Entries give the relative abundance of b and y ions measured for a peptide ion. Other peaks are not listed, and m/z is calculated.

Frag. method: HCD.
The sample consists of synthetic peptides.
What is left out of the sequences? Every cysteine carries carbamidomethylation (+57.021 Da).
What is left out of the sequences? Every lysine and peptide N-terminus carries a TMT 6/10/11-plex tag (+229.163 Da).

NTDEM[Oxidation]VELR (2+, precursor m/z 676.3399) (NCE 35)
175.119 | 58.0 = y1 / 288.203 | 100.0 = y2 / 344.213 | 21.0 = b1 / 445.261 | 7.0 = b2 / 516.314 | 5.0 = y4 /
560.288 | 54.0 = b3 / 689.330 | 22.0 = b4 / 792.392 | 6.0 = y6 / 836.366 | 13.0 = b5 / 907.419 | 5.0 = y7 /
935.434 | 7.0 = b6 / 1008.467 | 4.0 = y8 / 1064.477 | 7.0 = b7 / 1177.561 | 5.0 = b8

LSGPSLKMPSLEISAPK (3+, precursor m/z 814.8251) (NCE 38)
316.202 | 8.0 = y4^2+ / 343.254 | 32.0 = b1 / 376.276 | 14.0 = y1 / 430.286 | 21.0 = b2 / 473.328 | 100.0 = y2 /
487.308 | 10.0 = b3 / 544.366 | 19.0 = y3 / 571.371 | 49.0 = b7^2+ / 585.850 | 1.0 = y9^2+ / 631.398 | 29.0 = y4 /
636.891 | 47.0 = b8^2+ / 671.393 | 6.0 = b5 / 685.418 | 2.0 = b9^2+ / 728.934 | 16.0 = b10^2+ / 744.482 | 14.0 = y5 /
784.477 | 7.0 = b6 / 785.476 | 13.0 = b11^2+ / 829.999 | 3.0 = y11^2+ / 849.997 | 42.0 = b12^2+ / 873.524 | 9.0 = y6 /
886.541 | 2.0 = y12^2+ / 906.539 | 11.0 = b13^2+ / 950.055 | 14.0 = b14^2+ / 978.584 | 4.0 = y14^2+ / 985.573 | 9.0 = b15^2+ /
986.608 | 8.0 = y7 / 1007.095 | 5.0 = y15^2+ / 1050.611 | 11.0 = y16^2+ / 1073.640 | 2.0 = y8 / 1141.734 | 5.0 = b7 /
1170.693 | 16.0 = y9 / 1272.775 | 5.0 = b8 / 1301.734 | 4.0 = y10

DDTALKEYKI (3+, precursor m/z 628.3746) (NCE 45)
345.197 | 65.0 = b1 / 460.224 | 100.0 = b2 / 489.360 | 27.0 = y2 / 551.829 | 13.0 = b6^2+ / 561.272 | 33.0 = b3 /
569.865 | 6.0 = y5^2+ / 616.350 | 19.0 = b7^2+ / 626.407 | 4.0 = y6^2+ / 632.309 | 49.0 = b4 / 652.423 | 25.0 = y3 /
661.926 | 5.0 = y7^2+ / 697.882 | 6.0 = b8^2+ / 712.450 | 9.0 = y8^2+ / 745.393 | 28.0 = b5 / 769.963 | 5.0 = y9^2+ /
781.466 | 20.0 = y4 / 1138.724 | 3.0 = y5 / 1231.693 | 2.0 = b7

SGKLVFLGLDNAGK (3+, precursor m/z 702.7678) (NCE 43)
317.202 | 10.0 = b1 / 366.244 | 28.0 = b3^2+ / 374.224 | 6.0 = b2 / 376.276 | 30.0 = y1 / 422.786 | 73.0 = b4^2+ /
433.297 | 54.0 = y2 / 472.321 | 100.0 = b5^2+ / 504.334 | 29.0 = y3 / 545.855 | 72.0 = b6^2+ / 602.397 | 27.0 = b7^2+ /
618.377 | 42.0 = y4 / 630.908 | 31.0 = b8^2+ / 687.450 | 12.0 = b9^2+ / 731.482 | 13.0 = b3 / 733.404 | 22.0 = y5 /
744.963 | 14.0 = b10^2+ / 801.985 | 4.0 = b11^2+ / 844.566 | 11.0 = b4 / 846.488 | 5.0 = y6 / 903.510 | 22.0 = y7 /
943.634 | 11.0 = b5 / 1016.594 | 7.0 = y8 / 1090.703 | 6.0 = b6 / 1163.662 | 5.0 = y9 / 1203.786 | 2.0 = b7 /
1260.808 | 3.0 = b8 / 1262.731 | 2.0 = y10

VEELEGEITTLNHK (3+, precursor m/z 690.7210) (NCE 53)
257.171 | 22.0 = y2^2+ / 314.192 | 2.0 = y3^2+ / 329.239 | 52.0 = b1 / 376.276 | 73.0 = y1 / 458.281 | 61.0 = b2 /
513.335 | 19.0 = y2 / 587.324 | 100.0 = b3 / 627.378 | 6.0 = y3 / 700.408 | 38.0 = b4 / 740.462 | 2.0 = y4 /
829.450 | 23.0 = b5 / 841.509 | 1.0 = y5 / 886.472 | 28.0 = b6 / 1015.515 | 15.0 = b7

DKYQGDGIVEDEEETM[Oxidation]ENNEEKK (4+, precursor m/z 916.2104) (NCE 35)
345.197 | 21.0 = b1 / 351.731 | 6.0 = b2^2+ / 367.270 | 12.0 = y2^2+ / 376.276 | 19.0 = y1 / 431.792 | 12.0 = y3^2+ /
433.263 | 9.0 = b3^2+ / 496.313 | 6.0 = y4^2+ / 497.292 | 17.0 = b4^2+ / 525.803 | 7.0 = b5^2+ / 553.335 | 6.0 = y5^2+ /
583.316 | 100.0 = b6^2+ / 610.356 | 15.0 = y6^2+ / 611.827 | 71.0 = b7^2+ / 668.369 | 54.0 = b8^2+ / 674.877 | 9.0 = y7^2+ /
702.455 | 3.0 = b2 / 717.903 | 30.0 = b9^2+ / 733.534 | 6.0 = y2 / 748.395 | 2.0 = y8^2+ / 782.425 | 14.0 = b10^2+ /
798.919 | 3.0 = y9^2+ / 839.938 | 29.0 = b11^2+ / 862.576 | 5.0 = y3 / 863.440 | 3.0 = y10^2+ / 865.518 | 3.0 = b3 /
904.459 | 13.0 = b12^2+ / 927.961 | 2.0 = y11^2+ / 968.981 | 10.0 = b13^2+ / 991.619 | 3.0 = y4 / 993.577 | 4.0 = b4 /
1033.502 | 7.0 = b14^2+ / 1049.996 | 2.0 = y13^2+ / 1050.598 | 1.0 = b5 / 1084.026 | 3.0 = b15^2+ / 1105.662 | 3.0 = y5 /
1114.517 | 2.0 = y14^2+ / 1165.625 | 7.0 = b6 / 1219.705 | 4.0 = y6 / 1222.647 | 5.0 = b7 / 1249.104 | 2.0 = y17^2+ /
1335.731 | 4.0 = b8 / 1348.747 | 2.0 = y7 / 1434.799 | 2.0 = b9 / 1643.779 | 2.0 = b22^2+

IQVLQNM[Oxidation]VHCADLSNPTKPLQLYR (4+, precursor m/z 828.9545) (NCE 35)
175.119 | 63.1 = y1 / 338.182 | 10.5 = y2 / 343.254 | 73.7 = b1 / 451.266 | 10.5 = y3 / 471.313 | 52.6 = b2 /
570.381 | 100.0 = b3 / 573.863 | 10.5 = y7^2+ / 579.325 | 5.3 = y4 / 654.868 | 21.1 = b9^2+ / 672.914 | 57.9 = y9^2+ /
683.465 | 84.2 = b4 / 714.716 | 31.6 = y16^3+ / 729.935 | 15.8 = y10^2+ / 734.884 | 10.5 = b10^2+ / 770.402 | 5.3 = b11^2+ /
773.451 | 21.1 = y11^2+ / 789.462 | 84.2 = y6 / 811.524 | 63.1 = b5 / 827.916 | 15.8 = b12^2+ / 874.470 | 5.3 = b19^3+ /
884.458 | 10.5 = b13^2+ / 887.507 | 36.8 = y13^2+ / 923.025 | 47.4 = y14^2+ / 925.567 | 63.1 = b6 / 927.974 | 5.3 = b14^2+ /
984.995 | 5.3 = b15^2+ / 992.545 | 5.3 = b22^3+ / 1003.041 | 84.2 = y15^2+ / 1071.570 | 47.4 = y16^2+ / 1072.602 | 68.4 = b7 /
1121.104 | 10.5 = y17^2+ / 1171.671 | 21.1 = b8 / 1344.820 | 36.8 = y9 / 1545.895 | 10.5 = y11

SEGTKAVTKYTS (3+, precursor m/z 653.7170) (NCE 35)
317.202 | 23.8 = b1 / 446.245 | 74.6 = b2 / 481.290 | 49.2 = b5^2+ / 516.808 | 80.9 = b6^2+ / 566.342 | 100.0 = b7^2+ /
616.866 | 27.0 = b8^2+ / 678.419 | 23.8 = y8^2+ / 727.419 | 34.9 = y4 / 728.942 | 19.1 = y9^2+ / 757.453 | 85.7 = y10^2+ /
821.974 | 42.9 = y11^2+ / 828.466 | 82.6 = y5 / 927.535 | 33.3 = y6 / 998.572 | 34.9 = y7 / 1032.609 | 14.3 = b6

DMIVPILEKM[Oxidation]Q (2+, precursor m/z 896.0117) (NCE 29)
147.076 | 1.0 = y1 / 345.197 | 30.0 = b1 / 476.238 | 25.0 = b2 / 552.320 | 5.0 = y7^2+ / 589.322 | 59.0 = b3 /
601.854 | 1.0 = y8^2+ / 651.370 | 6.0 = y3 / 688.390 | 100.0 = b4 / 749.459 | 22.0 = b9^2+ / 780.412 | 6.0 = y4 /
785.443 | 4.0 = b5 / 822.977 | 13.0 = b10^2+ / 893.496 | 4.0 = y5 / 898.527 | 7.0 = b6 / 1011.611 | 5.0 = b7 /
1103.633 | 54.0 = y7 / 1140.654 | 5.0 = b8 / 1202.702 | 12.0 = y8 / 1315.786 | 4.0 = y9 / 1446.826 | 4.0 = y10

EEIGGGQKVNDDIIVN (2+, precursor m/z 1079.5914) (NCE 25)
359.213 | 4.0 = b1 / 488.255 | 6.0 = b2 / 601.339 | 7.0 = b3 / 629.364 | 3.0 = b8^2+ / 658.361 | 2.0 = b4 /
678.898 | 6.0 = b9^2+ / 715.382 | 1.0 = b5 / 735.919 | 5.0 = b10^2+ / 793.433 | 42.0 = b11^2+ / 850.946 | 52.0 = b12^2+ /
900.462 | 2.0 = b7 / 907.488 | 41.0 = b13^2+ / 964.030 | 79.0 = b14^2+ / 1013.565 | 100.0 = b15^2+ / 1356.789 | 1.0 = b9

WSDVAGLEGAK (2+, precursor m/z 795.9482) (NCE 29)
376.276 | 26.0 = y1 / 416.250 | 35.0 = b1 / 447.313 | 7.0 = y2 / 503.282 | 10.0 = b2 / 504.334 | 46.0 = y3 /
618.308 | 100.0 = b3 / 633.377 | 26.0 = y4 / 717.377 | 33.0 = b4 / 746.461 | 8.0 = y5 / 788.414 | 33.0 = b5 /
803.482 | 36.0 = y6 / 845.435 | 13.0 = b6 / 874.520 | 37.0 = y7 / 958.520 | 17.0 = b7 / 973.588 | 67.0 = y8 /
1087.562 | 33.0 = b8 / 1088.615 | 15.0 = y9 / 1144.584 | 3.0 = b9 / 1175.647 | 34.0 = y10 / 1215.621 | 12.0 = b10

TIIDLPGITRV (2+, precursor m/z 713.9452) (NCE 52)
118.086 | 2.0 = y1 / 274.187 | 7.0 = y2 / 331.218 | 83.0 = b1 / 375.235 | 4.0 = y3 / 444.302 | 47.0 = b2 /
488.319 | 1.0 = y4 / 545.341 | 2.0 = y5 / 557.386 | 15.0 = b3 / 642.393 | 10.0 = y6 / 672.413 | 100.0 = b4 /
755.477 | 18.0 = y7 / 785.497 | 9.0 = b5 / 882.550 | 2.0 = b6 / 939.571 | 2.0 = b7 / 1153.703 | 1.0 = b9